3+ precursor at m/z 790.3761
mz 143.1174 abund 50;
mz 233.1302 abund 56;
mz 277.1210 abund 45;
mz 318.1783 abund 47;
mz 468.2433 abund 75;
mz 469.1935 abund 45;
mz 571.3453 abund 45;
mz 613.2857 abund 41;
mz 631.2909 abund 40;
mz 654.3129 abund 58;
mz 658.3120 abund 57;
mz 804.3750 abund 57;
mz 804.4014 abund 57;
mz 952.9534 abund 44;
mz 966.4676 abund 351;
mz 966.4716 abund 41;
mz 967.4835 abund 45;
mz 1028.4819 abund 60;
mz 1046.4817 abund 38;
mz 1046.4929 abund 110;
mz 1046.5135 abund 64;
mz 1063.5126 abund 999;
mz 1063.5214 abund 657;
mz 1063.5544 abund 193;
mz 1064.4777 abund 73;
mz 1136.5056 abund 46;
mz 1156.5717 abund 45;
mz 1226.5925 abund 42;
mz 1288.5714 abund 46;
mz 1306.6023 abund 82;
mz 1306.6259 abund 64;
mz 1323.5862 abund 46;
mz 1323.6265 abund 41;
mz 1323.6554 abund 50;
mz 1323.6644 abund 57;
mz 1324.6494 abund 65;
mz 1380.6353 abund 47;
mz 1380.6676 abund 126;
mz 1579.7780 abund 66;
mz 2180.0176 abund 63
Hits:
- AVFEGTAGAANGPYPPNTWSYAK, probability 90%
Formula: C109H153N27O33
Monoisotopic mass: 2368.1124 Da
Precursor error: -2.5 ppm
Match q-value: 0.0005
Source protein: ABC transporter substrate-binding protein (YA0595_08115, A0AAW4E1C3)
Residues: 318-340
Taxon: Pseudomonas syringae
Residues whose order the peaks leave open: A1-F3, E4-A9, A10-N11, P16-T18, S20-K23
Assigned peaks: 468.2433: y4, 654.3129: y5, 966.4676: y8, 1063.5214: y9, 1226.5925: y10, 1323.6265: y11, 1380.6676: y12, 318.1783: b3, 804.4014: b9, 1046.4929: b12, 1306.6023: b14, 952.9534: y19-H2O++, 658.3120: b7-H2O, 1028.4819: b12-H2O, 1288.5714: b14-H2O, 143.1174: a2

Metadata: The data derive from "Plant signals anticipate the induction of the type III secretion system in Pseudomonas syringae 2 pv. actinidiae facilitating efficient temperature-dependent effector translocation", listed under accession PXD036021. This one is from Pseudomonas syringae. Sample conditions: material: culture supernatant (secretome); medium: hrp-inducing minimal medium (HIM). Proteins were subjected to digestion with trypsin. Mass spectrometer used: TripleTOF 5600.